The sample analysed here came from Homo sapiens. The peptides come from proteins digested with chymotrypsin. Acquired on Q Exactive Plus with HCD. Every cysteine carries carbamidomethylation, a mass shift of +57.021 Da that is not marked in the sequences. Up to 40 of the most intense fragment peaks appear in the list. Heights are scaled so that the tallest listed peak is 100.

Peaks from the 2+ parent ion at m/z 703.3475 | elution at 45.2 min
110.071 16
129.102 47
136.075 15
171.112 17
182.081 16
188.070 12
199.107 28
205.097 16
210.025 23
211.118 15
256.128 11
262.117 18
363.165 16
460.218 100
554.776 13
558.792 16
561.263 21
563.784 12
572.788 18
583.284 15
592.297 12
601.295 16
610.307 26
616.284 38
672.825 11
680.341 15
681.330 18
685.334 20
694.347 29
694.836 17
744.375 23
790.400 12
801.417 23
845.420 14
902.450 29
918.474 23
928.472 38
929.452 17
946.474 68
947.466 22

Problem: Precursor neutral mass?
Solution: With 1.00728 as the proton mass, (m/z − 1.00728) × 2 = 1404.680 Da.

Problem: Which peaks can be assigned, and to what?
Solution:
205.097 → y1
262.117 → y2
363.165 → y3
460.218 → y4
561.263 → y5
790.400 → y7
616.284 → b5
744.375 → b6
845.420 → b7
946.474 → b8
572.788 → b10(2+)
601.295 → b11(2+)
211.118 → b2-NH3
928.472 → b8-H2O
929.452 → b8-NH3
563.784 → b10-H2O(2+)
592.297 → b11-H2O(2+)
918.474 → a8
694.347 → prec-H2O(2+)
694.836 → prec-NH3(2+)
171.112 → internal TP-CO
199.107 → internal TP
256.128 → internal PTG

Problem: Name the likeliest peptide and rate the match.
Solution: ARLCDKTTPTGW [0.99]

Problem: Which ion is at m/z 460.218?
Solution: The peak at m/z 460.218 is y4: the last 4 residues (PTGW), charge 1+.

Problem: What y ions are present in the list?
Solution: y1, y2, y3, y4, y5 and y7.